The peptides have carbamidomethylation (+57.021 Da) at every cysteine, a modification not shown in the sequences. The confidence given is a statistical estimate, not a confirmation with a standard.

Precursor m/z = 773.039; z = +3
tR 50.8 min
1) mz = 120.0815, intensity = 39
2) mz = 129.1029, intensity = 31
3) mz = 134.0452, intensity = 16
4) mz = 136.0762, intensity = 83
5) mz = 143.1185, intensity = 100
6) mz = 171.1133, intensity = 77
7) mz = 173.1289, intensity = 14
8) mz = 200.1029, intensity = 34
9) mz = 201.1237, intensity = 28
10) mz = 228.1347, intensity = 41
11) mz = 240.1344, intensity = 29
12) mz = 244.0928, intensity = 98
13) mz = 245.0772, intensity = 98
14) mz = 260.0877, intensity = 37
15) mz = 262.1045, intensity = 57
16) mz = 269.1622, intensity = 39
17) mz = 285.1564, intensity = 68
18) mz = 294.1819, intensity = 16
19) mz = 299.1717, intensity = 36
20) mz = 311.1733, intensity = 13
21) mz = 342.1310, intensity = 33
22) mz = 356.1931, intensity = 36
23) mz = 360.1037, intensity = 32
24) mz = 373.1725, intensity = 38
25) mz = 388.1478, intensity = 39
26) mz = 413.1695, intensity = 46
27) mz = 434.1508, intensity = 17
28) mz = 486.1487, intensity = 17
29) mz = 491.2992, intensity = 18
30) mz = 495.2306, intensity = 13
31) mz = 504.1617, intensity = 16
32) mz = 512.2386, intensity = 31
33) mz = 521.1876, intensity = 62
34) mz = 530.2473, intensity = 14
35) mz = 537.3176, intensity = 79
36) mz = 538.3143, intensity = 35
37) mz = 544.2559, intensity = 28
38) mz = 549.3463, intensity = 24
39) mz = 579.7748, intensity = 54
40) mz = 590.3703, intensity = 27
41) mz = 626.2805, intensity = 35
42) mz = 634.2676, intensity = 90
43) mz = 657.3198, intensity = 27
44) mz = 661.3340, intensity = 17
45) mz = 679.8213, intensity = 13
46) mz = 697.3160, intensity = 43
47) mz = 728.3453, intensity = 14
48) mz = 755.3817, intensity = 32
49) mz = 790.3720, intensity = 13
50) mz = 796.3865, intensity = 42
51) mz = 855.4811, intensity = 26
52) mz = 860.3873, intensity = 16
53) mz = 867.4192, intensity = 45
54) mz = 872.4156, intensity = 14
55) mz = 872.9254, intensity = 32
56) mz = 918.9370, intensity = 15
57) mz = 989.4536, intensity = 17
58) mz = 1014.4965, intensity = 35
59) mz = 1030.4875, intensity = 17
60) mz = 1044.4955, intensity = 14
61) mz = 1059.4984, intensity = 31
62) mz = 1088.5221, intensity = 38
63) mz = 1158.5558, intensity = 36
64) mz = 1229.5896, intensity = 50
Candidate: GINPDEAVAYGAAVQAGVLSGDQD
Estimated confidence: very high, 99%
Runners-up: nothing close
Modifications: none | Formula: C98H153N27O38 | Monoisotopic mass: 2316.0870 Da | Explained intensity: 67% | Cleavages seen: 16 of 23 | Source protein: Endoplasmic reticulum chaperone BiP (HSPA5, P11021) | Organism: Homo sapiens | Measured neutral mass: 2316.095 Da
Peak annotations:
| m/z | ion |
|---|---|
| 134.0452 | y1 |
| 262.1045 | y2 |
| 434.1508 | y4 |
| 521.1876 | y5 |
| 634.2676 | y6 |
| 790.3720 | y8 |
| 989.4536 | y10 |
| 1088.5221 | y11 |
| 171.1133 | b2 |
| 285.1564 | b3 |
| 626.2805 | b6 |
| 697.3160 | b7 |
| 796.3865 | b8 |
| 867.4192 | b9 |
| 1030.4875 | b10 |
| 1158.5558 | b12 |
| 1229.5896 | b13 |
| 244.0928 | y2-H2O |
| 245.0772 | y2-NH3 |
| 360.1037 | y3-NH3 |
| 504.1617 | y5-NH3 |
| 143.1185 | a2 |
| 173.1289 | internal LS-CO |
| 200.1029 | internal QA |
| 201.1237 | internal LS |
| 228.1347 | internal IN |
| 260.0877 | internal SGD |
| 299.1717 | internal AVQ |
| 342.1310 | internal PDE |
| 356.1931 | internal VQAG |
| 373.1725 | internal LSGD |
| 388.1478 | internal SGDQ |
| 413.1695 | internal PDEA |
| 512.2386 | internal PDEAV |
| 136.0762 | imm Y |

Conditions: Species of origin: Homo sapiens. Peptides were fragmented with HCD.